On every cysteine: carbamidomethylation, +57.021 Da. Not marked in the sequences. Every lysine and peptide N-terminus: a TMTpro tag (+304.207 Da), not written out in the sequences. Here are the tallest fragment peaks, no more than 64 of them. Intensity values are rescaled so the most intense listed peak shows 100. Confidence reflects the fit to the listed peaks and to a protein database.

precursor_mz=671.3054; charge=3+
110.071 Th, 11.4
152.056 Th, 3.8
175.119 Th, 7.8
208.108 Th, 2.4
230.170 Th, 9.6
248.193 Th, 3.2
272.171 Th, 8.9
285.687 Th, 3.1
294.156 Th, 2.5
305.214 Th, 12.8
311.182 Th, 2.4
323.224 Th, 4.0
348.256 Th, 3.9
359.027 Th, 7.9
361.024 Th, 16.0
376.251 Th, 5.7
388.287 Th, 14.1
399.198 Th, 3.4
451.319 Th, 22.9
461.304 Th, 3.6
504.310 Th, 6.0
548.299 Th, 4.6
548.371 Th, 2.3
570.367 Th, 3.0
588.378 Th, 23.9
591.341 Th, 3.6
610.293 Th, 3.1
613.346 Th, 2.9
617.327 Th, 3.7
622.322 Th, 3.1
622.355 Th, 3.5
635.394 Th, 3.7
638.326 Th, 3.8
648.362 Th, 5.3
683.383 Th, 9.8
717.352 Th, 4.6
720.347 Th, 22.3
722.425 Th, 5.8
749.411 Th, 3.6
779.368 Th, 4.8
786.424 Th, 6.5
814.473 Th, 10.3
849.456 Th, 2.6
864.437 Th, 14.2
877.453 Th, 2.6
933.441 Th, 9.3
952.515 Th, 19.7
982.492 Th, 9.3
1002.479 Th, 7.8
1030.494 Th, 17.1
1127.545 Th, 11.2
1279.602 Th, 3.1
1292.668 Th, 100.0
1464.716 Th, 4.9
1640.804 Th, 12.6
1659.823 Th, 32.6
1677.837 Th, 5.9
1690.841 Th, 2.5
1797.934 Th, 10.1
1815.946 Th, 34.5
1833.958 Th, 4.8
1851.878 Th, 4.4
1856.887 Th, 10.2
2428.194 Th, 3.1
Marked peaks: y1 +K (451.319) | y2 +H (588.378) | y4 +PE (814.473) | b1 +A (376.251) | b2 +Q (504.310) | b3 +S (591.341) | b4 +G (648.362) | b5 +T (749.411) | b6 +D (864.437) | y2-H2O (570.367) | a1 (348.256) | imm H (110.071) | intact tag (305.214)
Candidates:
1. AQSGTDS(+79.97)S(+79.97)PEHK | 0.99
Formula: C65[13C]14H130N18[15N]4O34P2
Monoisotopic mass: 2010.8946 Da
Matched intensity: 21%
Bonds covered: 9 of 11
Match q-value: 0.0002
Precursor neutral mass: 2010.894 Da

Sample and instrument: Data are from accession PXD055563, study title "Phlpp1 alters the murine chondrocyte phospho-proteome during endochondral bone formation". The sample derives from Mus musculus. The study asks whether the phosphatases Phlpp1 and Phlpp2 regulate endochondral ossification and how their loss changes chondrocyte signaling. Chondrocytes from wild type, Phlpp1-/-, Phlpp2-/- and Phlpp1/2 double knockout mice were profiled by TMTpro-multiplexed total and phospho-proteomics, alongside transcriptomics. Conditions of this sample: material: chondrocytes; extract: phosphopeptide enriched (Fe-NTA); fraction: 11. Digestion was done with trypsin. The spectra were recorded on Orbitrap Fusion Lumos.